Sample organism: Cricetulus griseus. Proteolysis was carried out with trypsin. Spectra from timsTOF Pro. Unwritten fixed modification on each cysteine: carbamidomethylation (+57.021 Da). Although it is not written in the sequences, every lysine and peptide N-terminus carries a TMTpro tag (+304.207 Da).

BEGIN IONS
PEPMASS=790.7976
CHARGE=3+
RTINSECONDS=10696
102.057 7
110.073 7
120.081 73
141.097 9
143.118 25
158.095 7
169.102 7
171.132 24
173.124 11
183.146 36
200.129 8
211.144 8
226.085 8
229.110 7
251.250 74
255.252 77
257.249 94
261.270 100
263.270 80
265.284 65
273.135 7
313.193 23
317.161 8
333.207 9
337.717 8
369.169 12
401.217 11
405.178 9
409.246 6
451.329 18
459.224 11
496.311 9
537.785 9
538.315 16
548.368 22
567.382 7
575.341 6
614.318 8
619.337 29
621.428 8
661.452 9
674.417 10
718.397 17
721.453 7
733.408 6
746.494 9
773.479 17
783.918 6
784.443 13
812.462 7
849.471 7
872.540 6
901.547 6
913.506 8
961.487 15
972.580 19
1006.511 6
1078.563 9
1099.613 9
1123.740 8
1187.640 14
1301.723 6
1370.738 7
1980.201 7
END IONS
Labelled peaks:
y6: 575.341
b3: 619.337
y7: 674.417
b4: 718.397
y8: 773.479
b6: 961.487
b8: 1187.640
b10-NH3: 1370.738
Top candidate: DQAVENILLSPLVVVSSLGL - 85%
Mods: only the fixed ones
Calculated mass: 2369.3742 Da
Precursor error: -1.4 ppm
Share of listed intensity explained: 10%
Bonds covered: 7 of 19
Taxon: Cricetulus griseus
Precursor neutral mass: 2369.371 Da